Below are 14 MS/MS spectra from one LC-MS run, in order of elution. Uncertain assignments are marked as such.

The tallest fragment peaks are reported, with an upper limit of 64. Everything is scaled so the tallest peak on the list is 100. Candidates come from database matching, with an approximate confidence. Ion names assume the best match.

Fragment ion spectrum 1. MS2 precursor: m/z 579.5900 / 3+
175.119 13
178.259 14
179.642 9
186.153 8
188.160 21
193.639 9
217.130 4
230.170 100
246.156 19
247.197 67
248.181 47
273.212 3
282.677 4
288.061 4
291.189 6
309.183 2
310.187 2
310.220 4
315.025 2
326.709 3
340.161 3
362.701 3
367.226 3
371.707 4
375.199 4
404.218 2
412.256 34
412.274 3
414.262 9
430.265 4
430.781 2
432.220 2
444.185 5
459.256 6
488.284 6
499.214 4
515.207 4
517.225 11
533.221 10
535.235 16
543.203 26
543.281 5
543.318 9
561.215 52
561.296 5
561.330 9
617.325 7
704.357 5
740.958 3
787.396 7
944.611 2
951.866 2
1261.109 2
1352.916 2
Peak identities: 175.119 is y1 | 246.156 is y2 | 375.199 is y3 | 488.284 is y4 | 617.325 is y5 | 704.357 is y6 | 193.639 is b1 2+ | 787.396 is y7-CH4SO | 230.170 is intact tag
Likeliest peptide: (+229.16)-RM(+15.99)S(+79.97)ADM(+15.99)SEIEAR [more likely than not] / (+229.16)-RM(+15.99)SADM(+15.99)S(+79.97)EIEAR [less likely]

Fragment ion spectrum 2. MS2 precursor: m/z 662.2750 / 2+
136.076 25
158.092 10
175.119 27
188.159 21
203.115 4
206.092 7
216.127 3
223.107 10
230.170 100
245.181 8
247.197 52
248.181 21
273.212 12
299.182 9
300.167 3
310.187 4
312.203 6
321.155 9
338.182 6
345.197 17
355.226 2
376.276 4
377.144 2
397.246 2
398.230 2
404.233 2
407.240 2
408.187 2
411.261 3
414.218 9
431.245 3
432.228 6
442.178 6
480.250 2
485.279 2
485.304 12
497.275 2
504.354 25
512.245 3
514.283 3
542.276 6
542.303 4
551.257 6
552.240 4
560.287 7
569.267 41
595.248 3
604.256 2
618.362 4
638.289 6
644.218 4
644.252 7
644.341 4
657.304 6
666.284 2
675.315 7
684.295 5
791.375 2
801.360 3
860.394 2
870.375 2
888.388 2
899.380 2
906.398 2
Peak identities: 175.119 is y1 | 338.182 is y2 | 512.245 is y4 | 569.267 is y5 | 684.295 is y6 | 345.197 is b1 | 158.092 is y1-NH3 | 321.155 is y2-NH3 | 408.187 is y3-NH3 | 551.257 is y5-H2O | 552.240 is y5-NH3 | 666.284 is y6-H2O | 414.218 is b2-H3PO4 | 542.276 is b3-H3PO4 | 657.304 is b4-H3PO4 | 801.360 is b6-H3PO4 | 888.388 is b7-H3PO4 | 136.076 is immonium Y | 230.170 is intact tag
Likeliest peptide: (+229.16)-DS(+79.97)QDGSSYR [almost certain]
Elemental formula: C47[13C]4H80N14[15N]O24P
Error: +0.9 ppm
Cleavages seen: 6 of 8

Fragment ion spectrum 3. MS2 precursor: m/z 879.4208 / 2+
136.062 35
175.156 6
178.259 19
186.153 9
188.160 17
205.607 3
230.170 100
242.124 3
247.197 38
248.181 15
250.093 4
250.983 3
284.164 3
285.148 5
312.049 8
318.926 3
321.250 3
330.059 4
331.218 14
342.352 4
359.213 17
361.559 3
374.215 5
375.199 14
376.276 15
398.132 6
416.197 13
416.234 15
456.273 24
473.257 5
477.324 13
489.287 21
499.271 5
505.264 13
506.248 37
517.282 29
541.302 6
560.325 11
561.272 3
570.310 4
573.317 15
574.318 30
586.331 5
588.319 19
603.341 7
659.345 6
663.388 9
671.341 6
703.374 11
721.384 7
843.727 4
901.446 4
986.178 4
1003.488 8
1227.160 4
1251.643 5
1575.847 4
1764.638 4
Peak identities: 376.276 is y1 | 477.324 is y2 | 663.388 is y4 | 359.213 is b1 | 416.234 is b2 | 517.282 is b3 | 588.319 is b4 | 499.271 is b3-H2O | 570.310 is b4-H2O | 331.218 is a1 | 489.287 is a3 | 560.325 is a4 | 230.170 is intact tag
Likeliest peptide: (+229.16)-EGTAPS(+79.97)ENGETK(+229.16) [almost certain]
Elemental formula: C64[13C]8H119N16[15N]2O30P
Error: -0.9 ppm
Cleavages seen: 7 of 11

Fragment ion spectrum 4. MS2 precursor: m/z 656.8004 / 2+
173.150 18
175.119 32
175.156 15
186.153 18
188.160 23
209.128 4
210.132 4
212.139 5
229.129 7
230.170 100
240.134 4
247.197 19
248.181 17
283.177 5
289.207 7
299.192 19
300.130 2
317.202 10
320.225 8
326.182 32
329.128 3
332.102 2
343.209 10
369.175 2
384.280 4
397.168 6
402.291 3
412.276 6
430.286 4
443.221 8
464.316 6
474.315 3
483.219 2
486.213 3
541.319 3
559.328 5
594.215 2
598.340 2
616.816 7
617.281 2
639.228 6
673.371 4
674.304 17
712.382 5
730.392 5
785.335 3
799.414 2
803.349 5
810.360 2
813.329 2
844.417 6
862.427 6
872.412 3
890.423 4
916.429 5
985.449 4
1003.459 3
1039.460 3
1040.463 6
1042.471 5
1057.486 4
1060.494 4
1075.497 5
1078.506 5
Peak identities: 175.119 is y1 | 343.209 is y3 | 617.281 is y6 | 674.304 is y7 | 803.349 is y8 | 916.429 is y9 | 397.168 is b1 | 810.360 is b6 | 229.129 is y2-NH3 | 326.182 is y3-NH3 | 486.213 is y4-NH3 | 785.335 is y8-H2O | 412.276 is b2-H3PO4 | 541.319 is b3-H3PO4 | 598.340 is b4-H3PO4 | 712.382 is b6-H3PO4 | 872.412 is b7-H3PO4 | 369.175 is a1 | 329.128 is internal C(+57.02)PA | 332.102 is internal GGGC(+57.02) | 230.170 is intact tag
Likeliest peptide: (+229.16)-S(+79.97)LEGGGC(+57.02)PAR [almost certain]
Elemental formula: C47[13C]4H87N15[15N]O20PS
Error: +1.3 ppm
Cleavages seen: 7 of 9

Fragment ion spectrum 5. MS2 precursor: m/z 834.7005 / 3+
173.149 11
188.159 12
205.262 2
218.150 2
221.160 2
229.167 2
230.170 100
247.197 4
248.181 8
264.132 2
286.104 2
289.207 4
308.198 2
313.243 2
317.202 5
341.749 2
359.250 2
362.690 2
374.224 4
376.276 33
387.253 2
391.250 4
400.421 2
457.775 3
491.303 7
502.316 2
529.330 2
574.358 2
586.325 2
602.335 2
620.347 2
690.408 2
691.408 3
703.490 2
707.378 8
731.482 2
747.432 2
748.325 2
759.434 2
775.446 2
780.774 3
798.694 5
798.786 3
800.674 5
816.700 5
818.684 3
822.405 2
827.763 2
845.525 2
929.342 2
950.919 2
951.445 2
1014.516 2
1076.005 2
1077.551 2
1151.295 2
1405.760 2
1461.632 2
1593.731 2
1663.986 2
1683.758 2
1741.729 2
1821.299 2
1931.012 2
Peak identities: 376.276 is y1 | 491.303 is y2 | 620.347 is y3 | 707.378 is y4 | 822.405 is y5 | 951.445 is y6 | 317.202 is b1 | 374.224 is b2 | 731.482 is b3 | 845.525 is b4 | 359.250 is y1-NH3 | 602.335 is y3-H2O | 457.775 is b5-H3PO4 2+ | 586.325 is b7-H3PO4 2+ | 289.207 is a1 | 703.490 is a3 | 529.330 is internal GK(+229.16)N | 230.170 is intact tag
Likeliest peptide: (+229.16)-SGK(+229.16)NS(+79.97)QEDS(+79.97)EDSEDK(+229.16) [almost certain]
Elemental formula: C86[13C]12H161N22[15N]3O46P2
Error: -0.8 ppm
Cleavages seen: 10 of 14

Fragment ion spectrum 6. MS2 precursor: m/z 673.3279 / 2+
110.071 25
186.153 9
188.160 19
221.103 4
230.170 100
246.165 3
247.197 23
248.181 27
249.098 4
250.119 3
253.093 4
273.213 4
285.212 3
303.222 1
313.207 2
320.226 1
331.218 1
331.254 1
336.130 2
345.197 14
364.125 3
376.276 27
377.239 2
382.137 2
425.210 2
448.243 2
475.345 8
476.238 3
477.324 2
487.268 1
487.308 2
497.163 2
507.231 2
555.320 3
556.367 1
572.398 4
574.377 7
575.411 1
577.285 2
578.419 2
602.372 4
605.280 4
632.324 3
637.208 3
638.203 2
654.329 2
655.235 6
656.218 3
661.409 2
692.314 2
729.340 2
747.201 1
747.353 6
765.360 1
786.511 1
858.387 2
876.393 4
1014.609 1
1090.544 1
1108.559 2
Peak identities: 376.276 is y1 | 477.324 is y2 | 574.377 is y3 | 345.197 is b1 | 476.238 is b2 | 605.280 is b3 | 556.367 is y3-H2O | 448.243 is a2 | 577.285 is a3 | 230.170 is intact tag
Likeliest peptide: (+229.16)-DMES(+79.97)PTK(+229.16) [almost certain]
Elemental formula: C48[13C]8H95N10[15N]2O21PS
Error: +0.8 ppm
Cleavages seen: 6 of 6

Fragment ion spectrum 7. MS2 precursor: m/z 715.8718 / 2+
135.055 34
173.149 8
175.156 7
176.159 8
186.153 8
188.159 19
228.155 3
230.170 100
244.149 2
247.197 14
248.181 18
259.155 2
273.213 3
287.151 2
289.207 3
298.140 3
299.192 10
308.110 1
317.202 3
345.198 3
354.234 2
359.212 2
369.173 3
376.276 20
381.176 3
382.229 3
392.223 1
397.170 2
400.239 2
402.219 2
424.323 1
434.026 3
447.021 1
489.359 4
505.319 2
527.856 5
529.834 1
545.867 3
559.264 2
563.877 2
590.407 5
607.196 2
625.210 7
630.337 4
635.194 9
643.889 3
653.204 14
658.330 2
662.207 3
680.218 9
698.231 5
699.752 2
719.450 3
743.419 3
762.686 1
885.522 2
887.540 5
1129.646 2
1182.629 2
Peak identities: 376.276 is y1 | 489.359 is y2 | 590.407 is y3 | 719.450 is y4 | 887.540 is y6 | 397.170 is b1 | 369.173 is a1 | 230.170 is intact tag
Likeliest peptide: (+229.16)-S(+79.97)M(+15.99)PAETIK(+229.16) [highly likely]
Elemental formula: C53[13C]8H106N11[15N]2O21PS
Error: -0.2 ppm
Cleavages seen: 6 of 7

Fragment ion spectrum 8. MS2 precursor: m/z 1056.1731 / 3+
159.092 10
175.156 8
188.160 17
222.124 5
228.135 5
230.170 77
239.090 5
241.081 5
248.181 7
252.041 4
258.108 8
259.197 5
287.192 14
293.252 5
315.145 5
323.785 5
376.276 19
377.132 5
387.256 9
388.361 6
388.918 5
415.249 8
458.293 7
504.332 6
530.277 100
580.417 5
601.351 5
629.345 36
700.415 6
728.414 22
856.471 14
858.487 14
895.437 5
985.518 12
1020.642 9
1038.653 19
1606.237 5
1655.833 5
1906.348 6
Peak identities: 376.276 is y1 | 504.332 is y2 | 858.487 is y6 | 287.192 is b1 | 415.249 is b2 | 530.277 is b3 | 629.345 is b4 | 728.414 is b5 | 856.471 is b6 | 985.518 is b7 | 259.197 is a1 | 387.256 is a2 | 601.351 is a4 | 700.415 is a5 | 228.135 is internal VQ | 258.108 is internal QE | 315.145 is internal WQ | 159.092 is immonium W | 230.170 is intact tag
Likeliest peptide: (+229.16)-GQDVVQEWQETS(+79.97)PTREEPAGEQK(+229.16) [about even] / (+229.16)-GQDVVQEWQET(+79.97)SPTREEPAGEQK(+229.16) [less likely] / (+229.16)-GQDVVQEWQETSPT(+79.97)REEPAGEQK(+229.16) [less likely]

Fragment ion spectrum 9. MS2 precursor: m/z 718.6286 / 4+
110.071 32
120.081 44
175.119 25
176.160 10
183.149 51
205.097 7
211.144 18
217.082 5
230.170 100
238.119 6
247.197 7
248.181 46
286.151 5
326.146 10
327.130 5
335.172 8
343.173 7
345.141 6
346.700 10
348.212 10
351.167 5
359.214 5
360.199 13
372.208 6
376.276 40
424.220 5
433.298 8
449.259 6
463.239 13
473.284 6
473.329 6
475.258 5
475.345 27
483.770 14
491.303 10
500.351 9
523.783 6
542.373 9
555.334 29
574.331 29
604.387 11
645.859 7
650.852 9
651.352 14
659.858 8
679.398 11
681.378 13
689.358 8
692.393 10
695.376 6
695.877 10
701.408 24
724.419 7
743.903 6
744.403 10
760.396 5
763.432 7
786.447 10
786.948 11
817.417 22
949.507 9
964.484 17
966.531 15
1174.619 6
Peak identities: 175.119 is y1 | 360.199 is y3 | 473.284 is y4 | 574.331 is y5 | 689.358 is y6 | 760.396 is y7 | 817.417 is y8 | 964.484 is y9 | 1174.619 is y11 | 542.373 is b2 | 449.259 is b5 2+ | 286.151 is y2-NH3 | 343.173 is y3-NH3 | 966.531 is b6-H3PO4 | 483.770 is b6-H3PO4 2+ | 659.858 is b10-H3PO4 2+ | 695.376 is b11-H3PO4 2+ | 743.903 is b12-H3PO4 2+ | 345.141 is internal GADT | 424.220 is internal PPASA | 120.081 is immonium F | 230.170 is intact tag | 744.403 is b12-H3PO4 2+ M+1
Likeliest peptide: (+229.16)-RREPES(+79.97)PPASAPIPLFGADTIGQR [highly likely]
Elemental formula: C120[13C]4H201N35[15N]O40P
Error: +7.3 ppm
Cleavages seen: 11 of 23

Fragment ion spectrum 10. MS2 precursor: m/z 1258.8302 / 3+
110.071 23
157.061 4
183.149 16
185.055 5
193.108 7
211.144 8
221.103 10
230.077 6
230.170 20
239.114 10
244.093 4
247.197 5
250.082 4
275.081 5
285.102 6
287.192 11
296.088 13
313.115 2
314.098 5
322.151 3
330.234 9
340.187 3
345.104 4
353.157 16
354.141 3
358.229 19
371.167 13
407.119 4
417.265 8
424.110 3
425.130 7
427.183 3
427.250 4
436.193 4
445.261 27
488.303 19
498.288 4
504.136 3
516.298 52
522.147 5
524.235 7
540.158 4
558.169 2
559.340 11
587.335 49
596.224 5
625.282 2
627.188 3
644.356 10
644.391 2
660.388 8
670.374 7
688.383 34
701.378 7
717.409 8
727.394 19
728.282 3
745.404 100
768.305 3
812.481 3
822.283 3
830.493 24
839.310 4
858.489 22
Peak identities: 371.167 is y3 | 287.192 is b1 | 358.229 is b2 | 445.261 is b3 | 516.298 is b4 | 587.335 is b5 | 688.383 is b6 | 745.404 is b7 | 858.489 is b8 | 353.157 is y3-H2O | 354.141 is y3-NH3 | 728.282 is y6-CH4SO | 427.250 is b3-H2O | 498.288 is b4-H2O | 670.374 is b6-H2O | 727.394 is b7-H2O | 330.234 is a2 | 417.265 is a3 | 488.303 is a4 | 559.340 is a5 | 660.388 is a6 | 717.409 is a7 | 830.493 is a8 | 183.149 is internal IP-CO | 211.144 is internal IP | 221.103 is internal HT-H2O | 230.077 is internal ND | 239.114 is internal HT | 244.093 is internal EN | 275.081 is internal NC(+57.02) | 285.102 is internal M(+15.99)H | 340.187 is internal PLE | 345.104 is internal DND | 110.071 is immonium H | 230.170 is intact tag
Likeliest peptide: (+229.16)-GASAATGIPLES(+79.97)DEDSNDNDNDIENENC(+57.02)M(+15.99)HTN [about even] / (+229.16)-GASAATGIPLESDEDS(+79.97)NDNDNDIENENC(+57.02)M(+15.99)HTN [less likely] / (+229.16)-GASAATGIPLESDEDSNDNDNDIENENC(+57.02)M(+15.99)HT(+79.97)N [less likely]

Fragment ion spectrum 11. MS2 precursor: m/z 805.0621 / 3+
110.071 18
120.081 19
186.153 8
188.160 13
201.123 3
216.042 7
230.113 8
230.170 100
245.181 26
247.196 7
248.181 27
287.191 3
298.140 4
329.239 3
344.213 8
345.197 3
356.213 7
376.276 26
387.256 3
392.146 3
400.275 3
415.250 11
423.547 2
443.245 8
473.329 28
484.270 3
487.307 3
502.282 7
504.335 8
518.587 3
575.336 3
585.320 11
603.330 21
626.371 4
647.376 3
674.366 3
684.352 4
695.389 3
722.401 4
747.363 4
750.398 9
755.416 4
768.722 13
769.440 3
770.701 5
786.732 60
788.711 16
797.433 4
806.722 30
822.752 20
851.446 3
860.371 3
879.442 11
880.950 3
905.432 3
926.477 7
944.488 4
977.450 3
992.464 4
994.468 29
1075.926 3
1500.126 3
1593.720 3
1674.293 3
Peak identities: 376.276 is y1 | 504.335 is y2 | 747.363 is y3 | 905.432 is y5 | 992.464 is y6 | 344.213 is b1 | 415.250 is b2 | 502.282 is b3 | 603.330 is b4 | 750.398 is b5 | 879.442 is b6 | 994.468 is b7 | 487.307 is y2-NH3 | 484.270 is b3-H2O | 585.320 is b4-H2O | 977.450 is b7-NH3 | 387.256 is a2 | 575.336 is a4 | 722.401 is a5 | 851.446 is a6 | 392.146 is internal FED | 120.081 is immonium F | 216.042 is immonium Y(ph) | 230.170 is intact tag
Likeliest peptide: (+229.16)-NASTFEDVTQVSSAY(+79.97)QK(+229.16) [almost certain]
Elemental formula: C96[13C]8H164N23[15N]2O38P
Error: +1.2 ppm
Cleavages seen: 12 of 16

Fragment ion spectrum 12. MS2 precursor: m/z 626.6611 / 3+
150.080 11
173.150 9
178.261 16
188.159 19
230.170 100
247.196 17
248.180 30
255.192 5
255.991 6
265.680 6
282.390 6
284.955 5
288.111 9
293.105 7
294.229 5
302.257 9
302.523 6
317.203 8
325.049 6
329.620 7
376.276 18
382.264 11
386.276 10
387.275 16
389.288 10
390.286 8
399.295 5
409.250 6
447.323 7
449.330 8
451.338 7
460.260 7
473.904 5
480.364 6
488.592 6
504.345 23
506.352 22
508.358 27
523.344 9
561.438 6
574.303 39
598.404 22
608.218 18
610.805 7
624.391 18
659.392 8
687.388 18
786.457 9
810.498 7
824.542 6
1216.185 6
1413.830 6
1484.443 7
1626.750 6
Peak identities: 376.276 is y1 | 523.344 is y2 | 624.391 is y3 | 810.498 is y5 | 460.260 is b2 | 574.303 is b3 | 687.388 is b4 | 786.457 is b5 | 659.392 is a4 | 230.170 is intact tag
Likeliest peptide: (+229.16)-TENLVDS(+79.97)SVTFK(+229.16) [more likely than not] / (+229.16)-TENLVDSS(+79.97)VTFK(+229.16) [less likely]

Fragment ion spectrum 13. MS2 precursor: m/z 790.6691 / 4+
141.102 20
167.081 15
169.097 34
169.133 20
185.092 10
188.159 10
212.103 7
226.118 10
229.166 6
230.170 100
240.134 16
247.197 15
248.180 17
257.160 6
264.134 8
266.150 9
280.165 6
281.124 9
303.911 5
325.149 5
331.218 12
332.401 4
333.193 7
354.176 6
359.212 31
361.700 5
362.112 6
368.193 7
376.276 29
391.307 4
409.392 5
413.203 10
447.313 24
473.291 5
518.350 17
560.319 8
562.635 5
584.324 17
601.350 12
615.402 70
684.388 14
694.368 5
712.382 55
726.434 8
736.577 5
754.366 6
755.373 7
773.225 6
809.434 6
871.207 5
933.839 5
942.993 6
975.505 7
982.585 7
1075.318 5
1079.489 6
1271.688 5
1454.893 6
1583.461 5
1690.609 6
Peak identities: 376.276 is y1 | 447.313 is y2 | 518.350 is y3 | 615.402 is y4 | 982.585 is y8 | 359.212 is b1 | 584.324 is b3 | 712.382 is b4 | 809.434 is b5 | 726.434 is y5-NH3 | 694.368 is b4-H2O | 975.505 is b7-H3PO4 | 331.218 is a1 | 684.388 is a4 | 212.103 is internal PGG | 240.134 is internal PAA | 354.176 is internal PQQ | 362.112 is internal PPS(+79.97) | 368.193 is internal PAAQ | 413.203 is internal PVSE | 230.170 is intact tag
Likeliest peptide: (+229.16)-EPQQPPS(+79.97)PGGLPVSEAPSLPAAQPAAK(+229.16) [more likely than not]

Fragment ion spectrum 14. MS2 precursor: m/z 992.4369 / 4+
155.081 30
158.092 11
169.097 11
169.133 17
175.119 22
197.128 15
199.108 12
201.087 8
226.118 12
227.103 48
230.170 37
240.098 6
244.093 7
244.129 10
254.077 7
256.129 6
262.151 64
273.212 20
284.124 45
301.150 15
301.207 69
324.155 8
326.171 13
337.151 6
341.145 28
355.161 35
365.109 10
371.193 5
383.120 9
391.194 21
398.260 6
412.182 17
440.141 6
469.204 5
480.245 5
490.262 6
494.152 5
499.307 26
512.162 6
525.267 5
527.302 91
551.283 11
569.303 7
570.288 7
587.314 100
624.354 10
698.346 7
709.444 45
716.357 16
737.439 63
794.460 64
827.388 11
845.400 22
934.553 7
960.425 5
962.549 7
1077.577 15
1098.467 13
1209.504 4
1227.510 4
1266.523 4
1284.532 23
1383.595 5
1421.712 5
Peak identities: 175.119 is y1 | 262.151 is y2 | 391.194 is y3 | 490.262 is y4 | 587.314 is y5 | 716.357 is y6 | 845.400 is y7 | 960.425 is y8 | 301.207 is b1 | 398.260 is b2 | 527.302 is b3 | 624.354 is b4 | 737.439 is b5 | 794.460 is b6 | 962.549 is b8 | 1077.577 is b9 | 1421.712 is b12 | 158.092 is y1-NH3 | 569.303 is y5-H2O | 570.288 is y5-NH3 | 698.346 is y6-H2O | 827.388 is y7-H2O | 273.212 is a1 | 499.307 is a3 | 709.444 is a5 | 934.553 is a8 | 155.081 is internal GP | 169.097 is internal PA | 169.133 is internal PV-CO | 197.128 is internal PV | 199.108 is internal PE-CO | 201.087 is internal EA | 226.118 is internal GPA | 227.103 is internal PE | 244.093 is internal DQ | 284.124 is internal PAD | 324.155 is internal PEP | 326.171 is internal EPV | 337.151 is internal PEQ-H2O | 341.145 is internal GPAD | 355.161 is internal PEQ | 371.193 is internal EQL | 412.182 is internal PADQ | 551.283 is internal PLGPAD | 230.170 is intact tag
Likeliest peptide: (+229.16)-APEPLGPADQSELGPEQLEAEVGES(+79.97)S(+79.97)DEEPVESR [more likely than not] / (+229.16)-APEPLGPADQS(+79.97)ELGPEQLEAEVGES(+79.97)SDEEPVESR [less likely] / (+229.16)-APEPLGPADQS(+79.97)ELGPEQLEAEVGESS(+79.97)DEEPVESR [less likely]

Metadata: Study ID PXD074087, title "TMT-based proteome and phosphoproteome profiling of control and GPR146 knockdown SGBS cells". Origin (species): Homo sapiens. The study asks how the orphan receptor GPR146 shapes protein abundance and phosphorylation signalling in human SGBS preadipocytes. Control and GPR146 knockdown cells (three replicates each) were multiplexed with TMT6plex and analysed as total proteome input and as TiO2-enriched phosphopeptides, each fractionated by high-pH reversed phase. Recorded for this sample: strain: SGBS; material: preadipocyte cells; extract: TiO2-enriched phosphopeptides; multiplexed conditions: control and GPR146 knockdown, 3 replicates each. The digest was prepared with trypsin. MS instrument: Orbitrap Fusion Lumos | fragmentation: HCD.